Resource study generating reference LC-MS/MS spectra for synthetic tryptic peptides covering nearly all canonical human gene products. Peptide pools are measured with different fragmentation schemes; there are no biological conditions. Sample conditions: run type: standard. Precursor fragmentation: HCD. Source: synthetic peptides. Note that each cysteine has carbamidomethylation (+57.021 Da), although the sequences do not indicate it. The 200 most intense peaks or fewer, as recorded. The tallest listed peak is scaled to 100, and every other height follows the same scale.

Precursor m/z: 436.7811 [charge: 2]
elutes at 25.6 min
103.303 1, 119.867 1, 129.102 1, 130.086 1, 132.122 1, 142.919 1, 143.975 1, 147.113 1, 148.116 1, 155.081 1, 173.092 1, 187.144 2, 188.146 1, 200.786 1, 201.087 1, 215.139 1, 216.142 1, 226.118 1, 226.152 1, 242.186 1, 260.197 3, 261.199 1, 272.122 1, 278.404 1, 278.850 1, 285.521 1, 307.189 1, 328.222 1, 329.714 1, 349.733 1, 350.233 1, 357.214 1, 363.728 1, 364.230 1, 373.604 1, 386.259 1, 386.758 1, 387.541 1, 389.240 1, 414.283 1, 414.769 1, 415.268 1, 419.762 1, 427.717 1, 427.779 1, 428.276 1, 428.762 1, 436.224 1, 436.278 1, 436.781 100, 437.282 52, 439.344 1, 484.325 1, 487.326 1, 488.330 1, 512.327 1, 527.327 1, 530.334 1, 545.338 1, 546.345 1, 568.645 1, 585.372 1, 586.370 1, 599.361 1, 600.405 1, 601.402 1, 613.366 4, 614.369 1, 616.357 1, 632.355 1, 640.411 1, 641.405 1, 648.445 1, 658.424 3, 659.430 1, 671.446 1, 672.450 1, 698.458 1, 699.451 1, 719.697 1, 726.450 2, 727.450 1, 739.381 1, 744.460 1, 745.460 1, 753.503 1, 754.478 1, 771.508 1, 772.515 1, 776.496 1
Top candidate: TLLRELK
ID confidence: 99%
PTMs: none
Calculated monoisotopic mass: 871.5491 Da
Error: -1.7 ppm
Backbone bonds with an ion: 6 of 6
Observed mass: 871.548 Da
Order not fixed by the main ion series: none
Interpreted peaks:
mz,ion
436.781,precursor++
437.282,precursor++ isotope
613.366,b5
260.197,y2
658.424,y5
726.450,b6
187.144,a2
147.113,y1
215.139,b2
614.369,b5 isotope
129.102,y1-H2O
659.430,y5 isotope
727.450,b6 isotope
427.779,precursor-H2O++
640.411,y5-H2O
130.086,y1-NH3
641.405,y5-NH3
545.338,y4
261.199,y2 isotope
386.259,y6++
329.714,y5++
585.372,a5
698.458,a6
242.186,y2-H2O
771.508,y6
484.325,b4
386.758,y6++ isotope
527.327,y4-H2O
188.146,a2 isotope
363.728,b6++
389.240,y3
772.515,y6 isotope
216.142,b2 isotope
546.345,y4 isotope
753.503,y6-H2O
328.222,b3
586.370,a5 isotope
307.189,b5++
148.116,y1 isotope
754.478,y6-NH3